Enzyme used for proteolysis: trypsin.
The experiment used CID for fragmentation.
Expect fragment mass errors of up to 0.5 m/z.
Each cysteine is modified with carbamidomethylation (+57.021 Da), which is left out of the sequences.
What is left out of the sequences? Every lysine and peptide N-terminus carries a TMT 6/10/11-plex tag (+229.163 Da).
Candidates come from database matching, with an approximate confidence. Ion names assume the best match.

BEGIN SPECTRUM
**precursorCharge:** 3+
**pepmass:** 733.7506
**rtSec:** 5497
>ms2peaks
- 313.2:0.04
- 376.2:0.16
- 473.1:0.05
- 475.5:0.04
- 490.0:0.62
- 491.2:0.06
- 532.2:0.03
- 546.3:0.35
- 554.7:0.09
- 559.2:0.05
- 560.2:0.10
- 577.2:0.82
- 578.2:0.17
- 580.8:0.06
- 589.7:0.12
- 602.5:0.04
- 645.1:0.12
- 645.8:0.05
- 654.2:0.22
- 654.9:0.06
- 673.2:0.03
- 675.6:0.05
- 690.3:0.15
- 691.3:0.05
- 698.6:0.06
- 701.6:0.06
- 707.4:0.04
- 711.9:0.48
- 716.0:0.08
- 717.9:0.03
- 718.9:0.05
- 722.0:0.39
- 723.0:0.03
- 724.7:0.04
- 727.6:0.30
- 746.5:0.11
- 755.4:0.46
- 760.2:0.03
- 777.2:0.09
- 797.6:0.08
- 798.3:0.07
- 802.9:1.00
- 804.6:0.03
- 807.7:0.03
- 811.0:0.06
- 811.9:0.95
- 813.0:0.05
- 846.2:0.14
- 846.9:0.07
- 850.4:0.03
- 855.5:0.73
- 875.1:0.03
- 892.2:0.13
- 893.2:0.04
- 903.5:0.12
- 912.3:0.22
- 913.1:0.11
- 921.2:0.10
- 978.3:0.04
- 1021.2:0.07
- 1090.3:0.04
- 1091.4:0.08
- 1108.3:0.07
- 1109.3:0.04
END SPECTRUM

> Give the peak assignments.
  376.2 y(1) +K
  490.0 y(2) +N
  577.2 y(3) +S
  690.3 y(4) +L
  777.2 y(5) +S
  892.2 y(6) +D
  1021.2 y(7) +E
  1108.3 y(8) +S
  554.7 y(8)(2+)
  850.4 b(6)
  978.3 b(7) +Q
  546.3 b(8)(2+) +I
  589.7 b(9)(2+) +S
  654.2 b(10)(2+) +E
  711.9 b(11)(2+) +D
  755.4 b(12)(2+) +S
  811.9 b(13)(2+) +L
  855.5 b(14)(2+) +S
  912.3 b(15)(2+) +N
  473.1 y(2)-17
  559.2 y(3)-18
  560.2 y(3)-17
  673.2 y(4)-17
  760.2 y(5)-17
  645.1 b(10)-18(2+)
  746.5 b(12)-18(2+)
  802.9 b(13)-18(2+)
  846.2 b(14)-18(2+)
  903.5 b(15)-18(2+)
  1091.4 b(8) or y(8)-17
  727.6 p-18(3+)
  578.2 y(3) iso1
  691.3 y(4) iso1
  893.2 y(6) iso1
  1109.3 y(8) iso1

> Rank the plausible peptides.
1) VHGLTLQISEDSLSNK	high

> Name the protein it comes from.
Monofunctional C1-tetrahydrofolate synthase, mitochondrial (Mthfd1l, Q3V3R1), residues 152 to 167.

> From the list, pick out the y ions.
y1, y2, y3, y4, y5, y6, y7 and y8.

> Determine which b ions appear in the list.
b6, b7, b8, b9, b10, b11, b12, b13, b14 and b15.

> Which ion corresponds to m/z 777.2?
m/z 777.2 is labelled y(5), which refers to the last 5 residues (SLSNK), charge 1+.